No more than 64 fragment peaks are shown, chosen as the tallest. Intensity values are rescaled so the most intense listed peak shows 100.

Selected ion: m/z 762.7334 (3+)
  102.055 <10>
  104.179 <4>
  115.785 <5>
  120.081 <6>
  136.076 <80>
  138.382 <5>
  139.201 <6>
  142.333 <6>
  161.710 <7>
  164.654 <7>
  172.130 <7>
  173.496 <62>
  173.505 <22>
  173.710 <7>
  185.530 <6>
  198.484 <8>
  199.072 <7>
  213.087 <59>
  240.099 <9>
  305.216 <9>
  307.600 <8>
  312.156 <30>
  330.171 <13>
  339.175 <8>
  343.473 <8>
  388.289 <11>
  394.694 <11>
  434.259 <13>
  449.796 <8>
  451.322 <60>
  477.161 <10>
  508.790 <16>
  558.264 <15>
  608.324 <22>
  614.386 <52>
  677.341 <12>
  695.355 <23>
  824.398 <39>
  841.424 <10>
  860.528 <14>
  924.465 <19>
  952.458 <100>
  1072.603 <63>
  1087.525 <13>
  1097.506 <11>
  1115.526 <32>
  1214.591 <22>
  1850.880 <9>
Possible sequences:
- (+304.21)-ESSSEQYVPDVFYK(+304.21) 0.99
Modifications: a TMTpro tag on the N-terminus and a TMTpro tag on K14 | Chemical formula: C92[13C]14H158N18[15N]4O33 | Monoisotopic mass: 2285.1713 Da | Explained intensity: 70% | Bond coverage: 10 of 13 | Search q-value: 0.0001 | Source protein: Nuclear protein localization protein 4 homolog (Nploc4, P60670) | Protein's organism: Mus musculus | Precursor neutral mass: 2285.178 Da
Fragment ions: imm E 102.06; imm F 120.08; imm Y 136.08; int(PD) 213.09; intact tag 305.22; int(VPD) 312.16; b1 434.26; y1 451.32; b3 608.32; y2 614.39; b4-18 677.34; b4 695.36; b5 824.40; y4 860.53; a6 924.47; b6 952.46; y6 1072.60; a7 1087.53; b7-18 1097.51; b7 1115.53; b8 1214.59

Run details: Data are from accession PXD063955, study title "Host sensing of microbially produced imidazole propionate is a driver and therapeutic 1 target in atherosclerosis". Origin (species): Mus musculus. The digesting enzyme was trypsin. Tandem mass spectra were obtained on Orbitrap Fusion by means of HCD fragmentation.